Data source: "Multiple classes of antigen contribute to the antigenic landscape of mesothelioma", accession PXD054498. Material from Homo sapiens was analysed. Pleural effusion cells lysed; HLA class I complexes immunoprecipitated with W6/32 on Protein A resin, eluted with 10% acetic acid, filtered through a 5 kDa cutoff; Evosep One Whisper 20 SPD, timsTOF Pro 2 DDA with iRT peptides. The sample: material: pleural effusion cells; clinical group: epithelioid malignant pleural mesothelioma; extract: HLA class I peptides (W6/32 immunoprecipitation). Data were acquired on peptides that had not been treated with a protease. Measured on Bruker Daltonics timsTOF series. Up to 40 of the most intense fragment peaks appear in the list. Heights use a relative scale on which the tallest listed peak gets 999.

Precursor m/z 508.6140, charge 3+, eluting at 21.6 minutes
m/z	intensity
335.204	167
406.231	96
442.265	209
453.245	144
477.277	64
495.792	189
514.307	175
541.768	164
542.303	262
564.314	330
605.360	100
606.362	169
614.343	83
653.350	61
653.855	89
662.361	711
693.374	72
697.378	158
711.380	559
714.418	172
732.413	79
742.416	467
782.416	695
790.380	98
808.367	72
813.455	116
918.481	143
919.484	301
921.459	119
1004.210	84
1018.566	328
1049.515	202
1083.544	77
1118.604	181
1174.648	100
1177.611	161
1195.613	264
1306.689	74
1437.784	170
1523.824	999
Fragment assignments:
477.277 → y4
564.314 → y5 +S
711.380 → y6 +F
782.416 → y7 +A
919.484 → y8 +H
541.768 → y9 2+ +Y
1195.613 → y10 +L
662.361 → y11 2+ +K
605.360 → b5
742.416 → b6 +H
813.455 → b7 +A
1118.604 → b10 +FSA
693.374 → y6-H2O
1177.611 → y10-H2O
1306.689 → y11-NH3
653.350 → y11-H2O 2+
653.855 → y11-NH3 2+
714.418 → a6
1523.824 → precursor
542.303 → internal-KLYH
What it could be:
1. SLKLYHAFSAMKK [high, 99%]
Modified residues: none | Mass error: -8.4 ppm | Explained intensity: 67% | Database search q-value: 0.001 | Source protein: Plasma protease C1 inhibitor (SERPING1, P05155) | Protein's organism: Homo sapiens | Observed mass: 1522.820 Da